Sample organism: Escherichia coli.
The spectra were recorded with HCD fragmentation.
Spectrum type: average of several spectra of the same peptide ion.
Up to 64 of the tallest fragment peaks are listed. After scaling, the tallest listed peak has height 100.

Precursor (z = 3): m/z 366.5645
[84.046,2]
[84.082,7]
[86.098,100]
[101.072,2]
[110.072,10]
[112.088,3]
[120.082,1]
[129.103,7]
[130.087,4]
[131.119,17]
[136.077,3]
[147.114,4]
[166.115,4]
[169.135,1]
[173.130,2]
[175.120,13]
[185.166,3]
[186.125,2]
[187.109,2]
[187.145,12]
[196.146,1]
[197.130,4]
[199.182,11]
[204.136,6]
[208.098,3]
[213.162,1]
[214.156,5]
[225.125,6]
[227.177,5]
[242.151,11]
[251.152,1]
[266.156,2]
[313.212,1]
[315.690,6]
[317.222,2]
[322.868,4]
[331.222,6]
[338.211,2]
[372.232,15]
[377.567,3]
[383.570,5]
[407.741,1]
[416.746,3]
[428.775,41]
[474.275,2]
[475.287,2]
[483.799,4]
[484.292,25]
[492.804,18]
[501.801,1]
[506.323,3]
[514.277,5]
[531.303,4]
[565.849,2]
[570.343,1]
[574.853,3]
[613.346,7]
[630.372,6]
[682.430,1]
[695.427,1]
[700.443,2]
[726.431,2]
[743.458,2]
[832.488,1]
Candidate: LQIIVAERR
Posterior probability: 99%
Not ruled out: none close
Formula: C48H88N16O13 | Monoisotopic mass: 1096.6717 Da | Taxon: Escherichia coli
Labelled peaks:
- 175.120: y1
- 331.222: y2
- 166.115: y2++
- 531.303: y4
- 266.156: y4++
- 630.372: y5
- 315.690: y5++
- 743.458: y6
- 372.232: y6++
- 428.775: y7++
- 492.804: y8++
- 242.151: b2
- 313.212: y2-H2O
- 514.277: y4-NH3
- 613.346: y5-NH3
- 726.431: y6-NH3
- 483.799: y8-H2O++
- 484.292: y8-NH3++
- 225.125: b2-NH3
- 338.211: b3-NH3
- 214.156: a2
- 185.166: internal IV-CO
- 199.182: internal II-CO
- 213.162: internal IV
- 227.177: internal II
- 84.046: immonium E-H2O
- 86.098: immonium L/I
- 101.072: immonium Q
- 112.088: immonium R-NH3